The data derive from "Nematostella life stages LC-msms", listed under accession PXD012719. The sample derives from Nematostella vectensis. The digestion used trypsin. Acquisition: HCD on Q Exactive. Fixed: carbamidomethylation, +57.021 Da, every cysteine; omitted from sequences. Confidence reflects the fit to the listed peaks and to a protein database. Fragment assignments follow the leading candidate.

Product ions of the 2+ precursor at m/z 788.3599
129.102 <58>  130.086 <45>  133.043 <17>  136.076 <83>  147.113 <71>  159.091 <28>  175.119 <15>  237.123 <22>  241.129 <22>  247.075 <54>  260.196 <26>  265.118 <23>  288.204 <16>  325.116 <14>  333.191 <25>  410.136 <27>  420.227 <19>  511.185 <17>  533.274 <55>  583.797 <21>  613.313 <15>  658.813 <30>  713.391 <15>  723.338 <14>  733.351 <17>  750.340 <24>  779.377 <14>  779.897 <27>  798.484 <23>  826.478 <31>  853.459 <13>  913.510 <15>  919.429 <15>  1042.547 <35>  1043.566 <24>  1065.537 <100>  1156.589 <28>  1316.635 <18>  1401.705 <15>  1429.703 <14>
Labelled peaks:
mz,ion
129.102,y1-H2O
130.086,y1-NH3
136.076,imm. Y
147.113,y1
159.091,imm. W
237.123,internal YT-CO
247.075,b2
265.118,internal YT
333.191,y2
410.136,b3
420.227,internal KQY
511.185,b4
533.274,y8++
583.797,y9++
733.351,internal PDKQYT
853.459,y6
1065.537,y8
Putative peptide: MDYTPDKQYTWK
Confidence in the match: 99%
Mods: none | Elemental formula: C72H102N16O22S | Monoisotopic mass: 1574.7075 Da | Error: -1.4 ppm | Bonds covered: 6 of 11 | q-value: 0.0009 | Protein match: Vitellogenin (NEMVEDRAFT_v1g205229, A7S177) | Position in protein: 997-1008 | Termini: one end was not made by the enzyme | Stretches of unproven order: M1-D2, P5-D6, K7-T10